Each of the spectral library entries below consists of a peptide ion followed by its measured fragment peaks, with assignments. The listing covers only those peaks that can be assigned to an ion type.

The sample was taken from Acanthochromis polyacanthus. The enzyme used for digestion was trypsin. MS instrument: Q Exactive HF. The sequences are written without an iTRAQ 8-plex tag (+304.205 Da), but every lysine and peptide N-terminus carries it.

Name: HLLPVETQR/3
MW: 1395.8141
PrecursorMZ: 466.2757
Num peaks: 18
101.071 4 Q immonium
102.055 6 E immonium
110.072 100 H immonium
112.087 7 R-NH3 immonium
158.093 6 y1-NH3+
175.119 45 y1+
221.639 13 b1++
278.180 4 b2++
286.150 2 y2-NH3+
303.179 1 y2+
305.210 28 tag ion
387.197 3 y3-NH3+
404.224 3 y3+
414.275 9 a1+
442.268 32 b1+
555.347 4 b2+
632.332 6 y5+
729.388 24 y6+
Match confidence: very strong

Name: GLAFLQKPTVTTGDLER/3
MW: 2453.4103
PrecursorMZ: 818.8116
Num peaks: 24
101.071 12 Q immonium
102.056 4 E immonium
112.088 9 R-NH3 immonium
158.093 9 y1-NH3+
175.119 91 y1+
304.161 4 y2+
305.211 44 tag ion
362.230 32 b1+
417.245 62 y3+
447.324 20 a2+
475.316 39 b2+
518.364 4 a3+
546.355 45 b3+
589.293 6 y5+
672.324 4 y6-H2O+
683.932 10 b7++
690.340 6 y6+
693.423 38 b4+
791.393 22 y7+
806.505 23 b5+
890.456 14 y8+
934.570 27 b6+
991.504 5 y9+
1088.560 100 y10+
Match confidence: very strong

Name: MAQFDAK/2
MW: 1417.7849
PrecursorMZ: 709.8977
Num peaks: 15
305.210 41 tag ion
408.256 24 a1+
436.250 100 b1+
451.312 32 y1+
507.286 37 b2+
522.351 63 y2+
607.350 8 a3+
635.345 38 b3+
637.377 6 y3+
782.414 7 b4+
784.442 17 y4+
897.441 37 b5+
912.517 8 y5+
968.466 17 b6+
983.545 17 y6+
Match confidence: very strong

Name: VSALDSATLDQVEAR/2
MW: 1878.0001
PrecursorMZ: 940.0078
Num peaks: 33
158.093 4 y1-NH3+
175.119 26 y1+
246.156 45 y2+
305.210 25 tag ion
375.199 5 y3+
376.287 16 a1+
404.279 100 b1+
473.302 11 b2-H2O+
474.267 3 y4+
491.311 22 b2+
534.357 3 a3+
544.334 4 b3-H2O+
562.347 23 b3+
584.316 5 y5-H2O+
585.303 3 y5-NH3+
602.326 55 y5+
675.433 10 b4+
717.351 4 y6+
790.461 26 b5+
830.435 3 y7+
877.487 4 b6+
931.481 8 y8+
948.520 3 b7+
1002.509 8 y9+
1031.562 3 b8-H2O+
1049.579 4 b8+
1089.552 41 y10+
1204.587 17 y11+
1277.680 12 b10+
1317.679 14 y12+
1388.685 13 y13+
1457.705 3 y14-H2O+
1475.732 54 y14+
Match confidence: very strong

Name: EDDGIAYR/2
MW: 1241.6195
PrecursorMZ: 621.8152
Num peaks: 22
102.055 5 E immonium
112.087 12 R-NH3 immonium
136.076 25 Y immonium
157.110 3 y1-H2O+
158.093 28 y1-NH3+
175.119 100 y1+
305.211 18 tag ion
321.156 16 y2-NH3+
338.183 23 y2+
392.193 7 y3-NH3+
406.259 5 a1+
409.216 4 y3+
434.254 33 b1+
549.280 16 b2+
579.326 53 y5+
664.307 17 b3+
694.351 25 y6+
721.331 20 b4+
806.415 6 a5+
809.386 24 y7+
834.415 12 b5+
905.445 13 b6+
Match confidence: very strong